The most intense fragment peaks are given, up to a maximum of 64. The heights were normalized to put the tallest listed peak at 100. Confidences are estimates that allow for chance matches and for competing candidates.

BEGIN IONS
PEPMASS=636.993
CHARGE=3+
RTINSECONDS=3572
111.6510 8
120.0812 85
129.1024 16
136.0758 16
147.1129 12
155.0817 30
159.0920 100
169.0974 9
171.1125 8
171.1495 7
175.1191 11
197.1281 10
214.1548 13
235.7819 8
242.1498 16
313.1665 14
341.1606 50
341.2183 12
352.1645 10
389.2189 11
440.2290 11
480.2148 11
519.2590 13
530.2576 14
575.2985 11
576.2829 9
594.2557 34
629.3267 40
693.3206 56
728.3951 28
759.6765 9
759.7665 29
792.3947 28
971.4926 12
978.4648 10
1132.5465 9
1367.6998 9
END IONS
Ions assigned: 147.1129 y1 +K, 480.2148 y4 +M(+15.99)AD, 594.2557 y5 +N, 693.3206 y6 +V, 792.3947 y7 +V, 978.4648 y8 +W, 1132.5465 y10 +PG, 242.1498 b2 +QI, 389.2189 b3 +F, 129.1024 y1-H2O, 530.2576 y5-CH4SO, 629.3267 y6-CH4SO, 728.3951 y7-CH4SO, 971.4926 y9-CH4SO, 519.2590 b4-NH3, 575.2985 b5-H2O, 576.2829 b5-NH3, 214.1548 a2, 155.0817 int(PG), 169.0974 int(AP), 171.1125 int(GL), 341.1606 int(PGW), 352.1645 int(FFG), 440.2290 int(PGWV), 120.0812 immonium F, 159.0920 immonium W
Candidates, best first: {"QIFFGLAPGWVVNM(+15.99)ADK": 0.99}
Chemical formula: C90H133N21O23S
Calculated monoisotopic mass: 1907.9604 Da
Bonds covered: 9 of 16
Protein's organism: Homo sapiens
Observed mass: 1907.957 Da
Order taken from the database: Q1-I2, F4-A7, P8-G9, M14-D16

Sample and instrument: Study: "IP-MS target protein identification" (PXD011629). The sample: material: SDS-PAGE gel band of immunoprecipitate; treatment: immunoprecipitation with monoclonal antibody; extract: antibody pull-down, in-gel digest. Cleavage enzyme: trypsin. The experiment used HCD for fragmentation.